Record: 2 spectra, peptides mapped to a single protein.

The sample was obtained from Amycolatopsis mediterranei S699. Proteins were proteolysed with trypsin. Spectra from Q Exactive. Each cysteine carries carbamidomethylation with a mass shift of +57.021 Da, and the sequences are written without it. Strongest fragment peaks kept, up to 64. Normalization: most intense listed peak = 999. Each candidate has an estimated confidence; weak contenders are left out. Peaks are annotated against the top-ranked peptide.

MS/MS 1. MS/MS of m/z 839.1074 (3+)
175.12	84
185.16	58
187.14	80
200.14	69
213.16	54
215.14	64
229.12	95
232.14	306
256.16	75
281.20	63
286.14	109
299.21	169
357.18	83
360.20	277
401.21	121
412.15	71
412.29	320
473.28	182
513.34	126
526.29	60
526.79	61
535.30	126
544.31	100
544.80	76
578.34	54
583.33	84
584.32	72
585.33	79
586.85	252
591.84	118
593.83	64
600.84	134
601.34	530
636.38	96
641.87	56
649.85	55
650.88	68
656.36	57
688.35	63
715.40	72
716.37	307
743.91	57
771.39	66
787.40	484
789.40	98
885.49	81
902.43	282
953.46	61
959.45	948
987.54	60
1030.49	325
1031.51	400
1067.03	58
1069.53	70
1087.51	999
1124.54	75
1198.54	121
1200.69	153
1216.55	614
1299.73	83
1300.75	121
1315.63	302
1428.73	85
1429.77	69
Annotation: 175.12 (y1 +R), 232.14 (y2 +G), 360.20 (y3 +Q), 473.28 (y4 +I), 601.34 (y5 +Q), 716.37 (y6 +D), 787.40 (y7 +A), 902.43 (y8 +D), 959.45 (y9 +G), 1030.49 (y10 +A), 1087.51 (y11 +G), 1216.55 (y12 +E), 1315.63 (y13 +V), 200.14 (b2 +KA), 299.21 (b3 +V), 412.29 (b4 +I), 513.34 (b5 +T), 1200.69 (b11), 600.84 (b11^2), 584.32 (y5-NH3), 1198.54 (y12-H2O), 281.20 (b3-H2O), 535.30 (b10-H2O^2), 591.84 (b11-H2O^2), 641.87 (b12-NH3^2), 185.16 (int. VI-CO), 187.14 (int. IT-CO), 213.16 (int. VI), 215.14 (int. IT), 229.12 (int. VE), 286.14 (int. VEG), 357.18 (int. DQI)
Proposed peptides:
1) KAVITKDETTIVEGAGDADQIQGR (confidence 99%)

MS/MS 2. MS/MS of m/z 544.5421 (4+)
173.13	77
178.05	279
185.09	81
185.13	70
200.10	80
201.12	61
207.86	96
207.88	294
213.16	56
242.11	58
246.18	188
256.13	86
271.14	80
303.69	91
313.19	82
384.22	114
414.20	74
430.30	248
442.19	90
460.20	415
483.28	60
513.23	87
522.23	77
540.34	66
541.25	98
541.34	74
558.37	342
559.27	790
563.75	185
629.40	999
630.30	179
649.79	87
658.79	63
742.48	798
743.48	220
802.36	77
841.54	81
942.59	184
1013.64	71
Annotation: 246.18 (y2 +VK), 430.30 (y4 +AL), 558.37 (y5 +Q), 629.40 (y6 +A), 742.48 (y7 +L), 841.54 (y8 +V), 942.59 (y9 +T), 1013.64 (y10 +A), 460.20 (b4), 559.27 (b5 +V), 630.30 (b6 +A), 802.36 (b8 +GD), 541.34 (y5-NH3), 442.19 (b4-H2O), 541.25 (b5-H2O), 271.14 (b5-H2O^2), 522.23 (b11-H2O^2), 173.13 (int. TV-CO), 185.13 (int. LA), 200.10 (int. AQ), 201.12 (int. TV), 213.16 (int. VL), 313.19 (int. LAQ), 384.22 (int. LAQA)
Proposed peptides:
1) KTDDVAGDGTTTATVLAQALVK (confidence 99%)

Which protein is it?
Chaperonin GroEL (groEL, A0A9R0UDX7).

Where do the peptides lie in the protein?
KTDDVAGDGTTTATVLAQALVK (79-100), KAVITKDETTIVEGAGDADQIQGR (320-343).

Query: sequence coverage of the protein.
Coverage = 46/542 residues = 8%.